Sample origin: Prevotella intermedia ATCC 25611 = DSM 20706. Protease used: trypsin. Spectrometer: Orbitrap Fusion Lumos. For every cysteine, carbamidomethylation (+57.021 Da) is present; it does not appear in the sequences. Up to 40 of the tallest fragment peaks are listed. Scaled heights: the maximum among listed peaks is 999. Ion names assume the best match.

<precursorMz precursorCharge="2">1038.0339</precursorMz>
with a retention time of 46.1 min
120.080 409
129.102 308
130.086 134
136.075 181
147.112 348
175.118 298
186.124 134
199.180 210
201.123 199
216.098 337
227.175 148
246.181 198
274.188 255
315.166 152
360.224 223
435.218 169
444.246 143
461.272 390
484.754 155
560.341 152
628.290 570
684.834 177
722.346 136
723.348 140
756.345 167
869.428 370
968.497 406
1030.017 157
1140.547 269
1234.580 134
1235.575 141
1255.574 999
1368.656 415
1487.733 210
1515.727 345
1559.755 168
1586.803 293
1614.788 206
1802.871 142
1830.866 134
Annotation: 120.08 [imm F]; 129.10 [y1-18]; 130.09 [y1-17]; 147.11 [y1]; 201.12 [internal-VT]; 216.10 [internal-TN]; 246.18 [y2]; 315.17 [internal-VTN]; 360.22 [y3]; 444.25 [y4-17]; 461.27 [y4]; 560.34 [y5]; 628.29 [b5]; 684.83 [b12^2]; 756.35 [b6]; 869.43 [b7]; 968.50 [b8]; 1140.55 [b10]; 1255.57 [b11]; 1368.66 [b12]; 1487.73 [a13]; 1515.73 [b13]; 1586.80 [a14]; 1614.79 [b14]
Possible peptides: {"(+26)-IGDRCQLVGDDLFVTNVK": "very low, 35%", "something unlisted": "medium, 65%"}
Measured neutral mass: 2074.053 Da